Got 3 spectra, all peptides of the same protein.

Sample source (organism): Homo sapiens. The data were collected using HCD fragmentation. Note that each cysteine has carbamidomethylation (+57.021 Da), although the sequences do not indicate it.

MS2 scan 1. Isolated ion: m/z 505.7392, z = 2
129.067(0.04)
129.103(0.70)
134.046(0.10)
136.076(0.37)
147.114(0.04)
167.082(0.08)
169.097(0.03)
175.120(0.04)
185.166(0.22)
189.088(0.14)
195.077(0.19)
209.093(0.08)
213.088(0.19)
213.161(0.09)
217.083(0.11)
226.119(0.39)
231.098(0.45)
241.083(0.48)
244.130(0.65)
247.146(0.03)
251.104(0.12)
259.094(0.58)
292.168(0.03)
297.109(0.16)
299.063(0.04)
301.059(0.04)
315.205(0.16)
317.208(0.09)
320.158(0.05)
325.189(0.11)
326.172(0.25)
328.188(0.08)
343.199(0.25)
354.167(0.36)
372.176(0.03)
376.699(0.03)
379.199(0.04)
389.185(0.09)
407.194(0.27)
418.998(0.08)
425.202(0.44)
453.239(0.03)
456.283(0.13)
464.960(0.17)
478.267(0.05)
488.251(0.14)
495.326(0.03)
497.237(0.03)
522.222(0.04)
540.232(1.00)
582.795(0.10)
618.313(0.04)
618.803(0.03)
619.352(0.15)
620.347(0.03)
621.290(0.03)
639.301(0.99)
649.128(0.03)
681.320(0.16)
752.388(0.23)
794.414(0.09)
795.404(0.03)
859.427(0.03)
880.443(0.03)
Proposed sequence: EEIVDKYD
Estimated probability: 0.99
Alternative assignments: n/a
Ion assignments: 134.046 (y1); 136.076 (immonium Y); 185.166 (internal IV-28); 213.161 (internal IV); 231.098 (a2); 241.083 (b2-18); 244.130 (internal DK); 259.094 (b2); 292.168 (internal KY); 297.109 (y2); 320.158 (y5^2); 328.188 (internal IVD); 343.199 (internal VDK); 354.167 (b3-18); 372.176 (b3); 376.699 (y6^2); 407.194 (y3-18); 425.202 (y3); 453.239 (b4-18); 456.283 (internal IVDK); 522.222 (y4-18); 540.232 (y4); 621.290 (y5-18); 639.301 (y5); 752.388 (y6); 859.427 (b7-18)

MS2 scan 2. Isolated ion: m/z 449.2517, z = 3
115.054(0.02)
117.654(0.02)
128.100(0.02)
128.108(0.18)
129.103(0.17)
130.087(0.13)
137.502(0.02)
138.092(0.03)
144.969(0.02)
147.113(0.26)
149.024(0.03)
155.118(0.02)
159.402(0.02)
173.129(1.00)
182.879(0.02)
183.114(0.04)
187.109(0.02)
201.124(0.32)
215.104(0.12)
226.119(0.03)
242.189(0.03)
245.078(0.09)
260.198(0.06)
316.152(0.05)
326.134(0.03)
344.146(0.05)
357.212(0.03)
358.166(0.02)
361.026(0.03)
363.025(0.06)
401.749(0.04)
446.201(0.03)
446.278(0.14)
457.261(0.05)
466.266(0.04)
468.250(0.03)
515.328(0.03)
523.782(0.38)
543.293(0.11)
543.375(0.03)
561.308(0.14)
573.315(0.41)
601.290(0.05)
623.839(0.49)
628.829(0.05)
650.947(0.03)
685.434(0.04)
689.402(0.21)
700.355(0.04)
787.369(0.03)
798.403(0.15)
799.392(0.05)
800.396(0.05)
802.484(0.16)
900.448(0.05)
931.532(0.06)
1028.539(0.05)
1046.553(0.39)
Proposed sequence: VTVDELKDWIK
Estimated probability: 0.99
Alternative assignments: n/a
Ion assignments: 129.103 (y1-18); 130.087 (y1-17); 147.113 (y1); 173.129 (a2); 183.114 (b2-18); 187.109 (internal VD-28); 201.124 (b2); 215.104 (internal VD); 242.189 (y2-18); 245.078 (internal DE); 260.198 (y2); 316.152 (internal TVD); 326.134 (internal VDE-18); 344.146 (internal VDE); 357.212 (internal LKD); 401.749 (y6^2); 446.278 (y3); 457.261 (y7-18^2); 466.266 (y7^2); 523.782 (y8^2); 543.293 (y4-18); 561.308 (y4); 573.315 (y9^2); 623.839 (y10^2); 689.402 (y5); 802.484 (y6); 931.532 (y7); 1028.539 (y8-18); 1046.553 (y8)

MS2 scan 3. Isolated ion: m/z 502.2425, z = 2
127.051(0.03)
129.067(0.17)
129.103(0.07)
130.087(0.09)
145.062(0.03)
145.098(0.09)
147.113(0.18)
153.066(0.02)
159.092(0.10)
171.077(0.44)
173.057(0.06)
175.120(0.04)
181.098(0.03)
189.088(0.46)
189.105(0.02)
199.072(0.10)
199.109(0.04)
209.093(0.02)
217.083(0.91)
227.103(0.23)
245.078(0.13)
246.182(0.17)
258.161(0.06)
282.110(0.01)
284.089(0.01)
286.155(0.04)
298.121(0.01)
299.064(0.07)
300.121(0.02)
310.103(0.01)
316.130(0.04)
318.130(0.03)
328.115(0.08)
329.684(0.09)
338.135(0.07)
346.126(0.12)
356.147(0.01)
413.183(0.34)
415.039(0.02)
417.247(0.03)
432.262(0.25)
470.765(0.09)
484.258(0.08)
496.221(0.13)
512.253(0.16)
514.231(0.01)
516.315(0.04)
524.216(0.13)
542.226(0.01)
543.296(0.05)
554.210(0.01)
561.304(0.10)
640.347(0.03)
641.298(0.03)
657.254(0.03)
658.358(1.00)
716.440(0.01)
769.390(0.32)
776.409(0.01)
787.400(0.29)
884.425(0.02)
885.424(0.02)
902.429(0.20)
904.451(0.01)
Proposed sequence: TDEPEWVK
Estimated probability: 0.99
Alternative assignments: n/a
Ion assignments: 129.103 (y1-18); 130.087 (y1-17); 147.113 (y1); 159.092 (immonium W); 189.088 (a2); 199.072 (b2-18); 199.109 (internal EP-28); 209.093 (internal EP-18); 217.083 (b2); 227.103 (internal EP); 245.078 (internal DE); 246.182 (y2); 258.161 (internal WV-28); 286.155 (internal WV); 298.121 (internal EW-18); 316.130 (internal EW); 318.130 (a3); 328.115 (b3-18); 329.684 (y5^2); 338.135 (internal EPE-18); 346.126 (b3); 356.147 (internal EPE); 413.183 (internal PEW); 432.262 (y3); 512.253 (internal PEWV); 542.226 (internal EPEW); 543.296 (y4-18); 554.210 (b5-18); 561.304 (y4); 640.347 (y5-18); 658.358 (y5); 769.390 (y6-18); 787.400 (y6); 884.425 (y7-18); 885.424 (y7-18 13C); 902.429 (y7)

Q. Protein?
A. Calumenin (CALU, O43852).

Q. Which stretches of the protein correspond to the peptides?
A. VTVDELKDWIK (88-98), TDEPEWVK (224-231), EEIVDKYD (288-295).

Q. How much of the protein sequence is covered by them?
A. Residue count: 27 covered of 315 total (9%).